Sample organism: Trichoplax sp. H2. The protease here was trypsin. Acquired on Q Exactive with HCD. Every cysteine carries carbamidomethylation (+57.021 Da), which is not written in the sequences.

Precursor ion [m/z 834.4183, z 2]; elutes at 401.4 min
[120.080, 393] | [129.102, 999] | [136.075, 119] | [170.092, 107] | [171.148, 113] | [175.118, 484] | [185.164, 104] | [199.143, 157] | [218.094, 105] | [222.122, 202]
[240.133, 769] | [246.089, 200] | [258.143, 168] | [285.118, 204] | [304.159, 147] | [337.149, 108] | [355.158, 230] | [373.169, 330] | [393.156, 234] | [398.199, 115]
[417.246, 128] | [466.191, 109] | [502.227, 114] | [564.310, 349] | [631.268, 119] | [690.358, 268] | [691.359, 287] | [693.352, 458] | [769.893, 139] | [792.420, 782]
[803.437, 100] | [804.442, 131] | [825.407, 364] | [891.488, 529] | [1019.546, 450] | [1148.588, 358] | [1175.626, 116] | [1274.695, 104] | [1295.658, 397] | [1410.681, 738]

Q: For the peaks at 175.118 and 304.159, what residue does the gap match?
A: Delta = 129.041; match: glutamate (E) (residue mass 129.043).

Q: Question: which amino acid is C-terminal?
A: R, that is, arginine.

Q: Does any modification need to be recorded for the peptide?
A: Modifications to report: none.

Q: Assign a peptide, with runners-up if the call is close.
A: EKDFEQVVEFIER
Estimated confidence: confident

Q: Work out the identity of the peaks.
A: 120.080 = imm(F), 171.148 = int VV-CO, 175.118 = y1, 199.143 = int VV, 240.133 = b2-H2O, 258.143 = b2, 304.159 = y2, 355.158 = b3-H2O, 373.169 = b3, 417.246 = y3, 502.227 = b4-H2O, 564.310 = y4, 631.268 = b5-H2O, 693.352 = y5, 769.893 = y12(2+), 792.420 = y6, 825.407 = parent-H2O(2+), 891.488 = y7, 1019.546 = y8, 1148.588 = y9, 1295.658 = y10, 1410.681 = y11

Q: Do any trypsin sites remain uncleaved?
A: Yes: after K2 (1 in all).

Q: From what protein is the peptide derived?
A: glycine hydroxymethyltransferase (TRIADDRAFT_53932, B3RMF1, Trichoplax adhaerens), residues 467 to 479.

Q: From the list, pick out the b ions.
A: b2 and b3.

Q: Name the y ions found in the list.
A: y1, y2, y3, y4, y5, y6, y7, y8, y9, y10, y11 and y12.